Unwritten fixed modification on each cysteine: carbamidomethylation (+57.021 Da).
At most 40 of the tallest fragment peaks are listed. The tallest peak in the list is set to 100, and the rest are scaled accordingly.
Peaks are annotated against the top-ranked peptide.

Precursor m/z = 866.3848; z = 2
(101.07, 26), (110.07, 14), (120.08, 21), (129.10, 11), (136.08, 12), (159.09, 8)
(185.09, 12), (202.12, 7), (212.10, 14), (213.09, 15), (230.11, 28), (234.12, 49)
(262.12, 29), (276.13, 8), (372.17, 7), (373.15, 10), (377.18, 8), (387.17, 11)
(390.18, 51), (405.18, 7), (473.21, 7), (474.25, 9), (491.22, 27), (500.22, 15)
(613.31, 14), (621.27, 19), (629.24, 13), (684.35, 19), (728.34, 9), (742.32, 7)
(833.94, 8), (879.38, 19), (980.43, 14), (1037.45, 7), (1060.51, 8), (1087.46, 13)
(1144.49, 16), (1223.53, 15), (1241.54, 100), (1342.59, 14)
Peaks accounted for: y_4 (500.22) | y_5 +L (613.31) | y_6 +D (728.34) | y_9 +PMM (1087.46) | y_10 +G (1144.49) | y_11 +P (1241.54) | y_11^2 (621.27) | y_12 +T (1342.59) | b_2 +NF (262.12) | b_3 +Q (390.18) | b_4 +T (491.22) | y_11-18 (1223.53) | b_3-18 (372.17) | b_3-17 (373.15) | b_4-18 (473.21) | a_2 (234.12) | int QT-28 (202.12) | int QT-18 (212.10) | int QT (230.11) | int FQ (276.13) | int FQT (377.18) | int PGPMMD (629.24) | imm. Q (101.07) | imm. H (110.07) | imm. F (120.08) | imm. W (159.09)
Candidate peptides:
#1 NFQTPGPMMDLHTGW - near certain, 99%
Theoretical neutral mass: 1730.7545 Da
Termini: one end was not made by the enzyme
Order not shown by the fragments: N1-F2, P7-M9, H12-W15

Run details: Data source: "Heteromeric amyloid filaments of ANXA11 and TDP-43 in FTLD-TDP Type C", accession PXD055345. Organism: Homo sapiens. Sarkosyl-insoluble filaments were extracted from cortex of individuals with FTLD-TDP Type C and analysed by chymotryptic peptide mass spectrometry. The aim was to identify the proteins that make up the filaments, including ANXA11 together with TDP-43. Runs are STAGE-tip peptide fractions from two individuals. Sample conditions: material: prefrontal cortex, sarkosyl-insoluble filament extract; clinical group: FTLD-TDP type C; extract: sarkosyl-insoluble, chymotrypsin digest; fraction: 1. Protease used: chymotrypsin. Instrument = Q Exactive Plus; fragmentation = HCD.